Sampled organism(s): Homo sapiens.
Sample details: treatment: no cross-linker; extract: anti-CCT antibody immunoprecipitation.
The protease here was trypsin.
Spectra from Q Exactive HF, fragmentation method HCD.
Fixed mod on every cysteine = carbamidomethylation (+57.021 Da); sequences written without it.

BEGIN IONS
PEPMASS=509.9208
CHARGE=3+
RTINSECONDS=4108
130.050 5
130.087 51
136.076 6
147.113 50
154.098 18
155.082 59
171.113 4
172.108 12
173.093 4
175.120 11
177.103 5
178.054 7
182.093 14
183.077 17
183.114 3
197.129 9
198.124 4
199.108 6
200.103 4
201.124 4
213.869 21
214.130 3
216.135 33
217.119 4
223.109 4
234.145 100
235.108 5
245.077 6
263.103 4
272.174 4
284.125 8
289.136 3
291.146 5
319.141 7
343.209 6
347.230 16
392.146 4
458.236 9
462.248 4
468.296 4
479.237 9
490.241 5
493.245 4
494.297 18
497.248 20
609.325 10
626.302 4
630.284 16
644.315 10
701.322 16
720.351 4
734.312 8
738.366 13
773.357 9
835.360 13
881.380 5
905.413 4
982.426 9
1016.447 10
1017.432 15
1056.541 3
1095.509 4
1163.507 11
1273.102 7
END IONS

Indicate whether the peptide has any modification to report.
No, none to report.

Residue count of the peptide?
It has 13 residues.

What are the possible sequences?
QATGRFEEDFISK [99%]

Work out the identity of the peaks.
ion	m/z
y1-NH3	130.087
y1	147.113
int AT-H2O	155.082
a2	172.108
int AT	173.093
b2-H2O	182.093
b2-NH3	183.077
int IS-H2O	183.114
b2	200.103
int IS	201.124
int GR	214.130
y2-H2O	216.135
y2-NH3	217.119
y2	234.145
int DF-CO	235.108
int ED	245.077
int DF	263.103
b3-NH3	284.125
y3	347.230
int EDF	392.146
int TGRF	462.248
int GRFE	490.241
y4	494.297
b5-NH3	497.248
y5	609.325
b6-NH3	644.315
y6-H2O	720.351
y6	738.366
b7-NH3	773.357
b9-H2O	1016.447
b9-NH3	1017.432
b10-H2O	1163.507

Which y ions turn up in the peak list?
y1, y2, y3, y4, y5 and y6.